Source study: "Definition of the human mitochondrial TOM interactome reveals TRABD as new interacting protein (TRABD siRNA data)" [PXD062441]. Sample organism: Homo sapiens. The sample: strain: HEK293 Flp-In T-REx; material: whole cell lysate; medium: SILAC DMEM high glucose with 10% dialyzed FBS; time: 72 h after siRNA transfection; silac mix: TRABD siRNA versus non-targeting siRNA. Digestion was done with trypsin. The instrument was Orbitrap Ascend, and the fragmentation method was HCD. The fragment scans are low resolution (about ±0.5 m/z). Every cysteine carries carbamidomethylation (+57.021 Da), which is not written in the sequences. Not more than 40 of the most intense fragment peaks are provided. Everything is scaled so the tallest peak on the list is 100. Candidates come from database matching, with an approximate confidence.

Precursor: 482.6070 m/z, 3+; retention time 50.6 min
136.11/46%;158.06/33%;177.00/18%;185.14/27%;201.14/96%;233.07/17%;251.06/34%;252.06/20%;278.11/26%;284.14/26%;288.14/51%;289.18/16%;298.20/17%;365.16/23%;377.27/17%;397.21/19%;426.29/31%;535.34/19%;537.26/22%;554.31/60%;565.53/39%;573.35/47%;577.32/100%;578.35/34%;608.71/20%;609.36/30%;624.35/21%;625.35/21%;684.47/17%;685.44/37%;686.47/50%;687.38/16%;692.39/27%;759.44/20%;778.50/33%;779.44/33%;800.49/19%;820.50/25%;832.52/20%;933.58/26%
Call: LNHLVDSLQQLR[Label:13C(6)15N(4)]
Confidence: 0.99
Alternative assignments: none
Mods: a heavy SILAC label on R12
Calculated mass: 1444.8026 Da
Share of listed intensity explained: 30%
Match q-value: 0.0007
Protein: Nuclear pore complex protein Nup214 (NUP214, P35658)
Residues whose order the peaks leave open: L1-H3, L4-V5
Assigned peaks: y1 (185.14); y2 (298.20); b3 (365.16); y3 (426.29); y4-NH3 (537.26); y4 (554.31); b5 (577.32); b5 isotope (578.35); b6 (692.39); b7 (779.44)